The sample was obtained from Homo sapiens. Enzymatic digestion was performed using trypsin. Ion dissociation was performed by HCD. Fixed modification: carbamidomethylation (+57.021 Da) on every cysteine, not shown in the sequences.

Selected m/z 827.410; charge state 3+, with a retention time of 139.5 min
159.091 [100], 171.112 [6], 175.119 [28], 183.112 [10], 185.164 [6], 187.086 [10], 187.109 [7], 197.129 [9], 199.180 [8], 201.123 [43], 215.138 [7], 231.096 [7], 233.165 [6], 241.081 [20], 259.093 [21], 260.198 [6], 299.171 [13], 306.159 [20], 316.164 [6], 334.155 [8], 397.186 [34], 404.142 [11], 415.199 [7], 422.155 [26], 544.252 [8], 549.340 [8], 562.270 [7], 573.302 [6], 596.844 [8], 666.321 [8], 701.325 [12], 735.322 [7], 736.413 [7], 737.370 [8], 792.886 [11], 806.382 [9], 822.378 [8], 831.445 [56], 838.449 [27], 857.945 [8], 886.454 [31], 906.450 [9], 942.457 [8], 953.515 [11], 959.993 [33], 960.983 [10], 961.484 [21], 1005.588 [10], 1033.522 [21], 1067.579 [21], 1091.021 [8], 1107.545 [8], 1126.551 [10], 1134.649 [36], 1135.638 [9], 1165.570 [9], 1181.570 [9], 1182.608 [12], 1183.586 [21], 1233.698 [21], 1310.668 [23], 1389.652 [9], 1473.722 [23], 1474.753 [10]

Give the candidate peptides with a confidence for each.
1. EVWFFGLQYQDTKGFSTWLK (prob. 90%)

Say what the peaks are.
260.198  y(2) +LK
838.449  y(7)
1067.579  y(9) +TK
1182.608  y(10) +D
1310.668  y(11) +Q
1473.722  y(12) +Y
737.370  y(12)++
857.945  y(14)++ +LQ
886.454  y(15)++ +G
959.993  y(16)++ +F
1033.522  y(17)++ +F
1126.551  y(18)++ +W
415.199  b(3) +EVW
562.270  b(4) +F
1165.570  y(10)-NH3
792.886  y(13)-NH3++
397.186  b(3)-H2O
544.252  b(4)-H2O
201.123  a(2)
171.112  int(GL)
299.171  int(GLQ)
306.159  int(WF-CO)
334.155  int(WF)
159.091  imm(W)

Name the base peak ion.
m/z 159.091 represents imm(W), namely the immonium ion of tryptophan.

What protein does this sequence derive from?
Moesin (MSN, P26038), residues 41 to 60.

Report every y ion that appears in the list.
y2, y7, y9, y10, y11, y12, y14, y15, y16, y17 and y18.

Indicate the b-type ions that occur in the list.
b3 and b4.